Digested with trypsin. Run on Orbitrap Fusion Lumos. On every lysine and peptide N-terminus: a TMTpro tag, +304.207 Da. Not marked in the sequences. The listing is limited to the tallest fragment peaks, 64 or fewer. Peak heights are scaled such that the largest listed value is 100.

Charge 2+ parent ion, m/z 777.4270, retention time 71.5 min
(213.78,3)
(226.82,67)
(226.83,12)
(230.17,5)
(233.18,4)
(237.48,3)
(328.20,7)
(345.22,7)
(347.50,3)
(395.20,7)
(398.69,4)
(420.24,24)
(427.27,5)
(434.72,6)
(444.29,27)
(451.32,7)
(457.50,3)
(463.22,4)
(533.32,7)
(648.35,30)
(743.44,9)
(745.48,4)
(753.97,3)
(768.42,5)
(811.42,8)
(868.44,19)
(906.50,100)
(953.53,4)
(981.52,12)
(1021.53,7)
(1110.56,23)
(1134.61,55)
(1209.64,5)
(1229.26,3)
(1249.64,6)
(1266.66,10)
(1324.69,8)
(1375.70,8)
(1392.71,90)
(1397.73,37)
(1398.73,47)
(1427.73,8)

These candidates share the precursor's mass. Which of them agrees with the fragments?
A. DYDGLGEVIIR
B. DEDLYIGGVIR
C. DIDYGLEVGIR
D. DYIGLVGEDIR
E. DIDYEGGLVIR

Answer: C

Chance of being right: 99%
Interpreted peaks: 345.22 [y3]; 444.29 [y4]; 743.44 [y7]; 906.50 [y8]; 1021.53 [y9]; 1134.61 [y10]; 420.24 [b1]; 533.32 [b2]; 648.35 [b3]; 811.42 [b4]; 868.44 [b5]; 981.52 [b6]; 1110.56 [b7]; 1209.64 [b8]; 1266.66 [b9]; 328.20 [y3-NH3]; 427.27 [y4-NH3]; 953.53 [a6]; 768.42 [prec-H2O++]; 463.22 [int YGLE]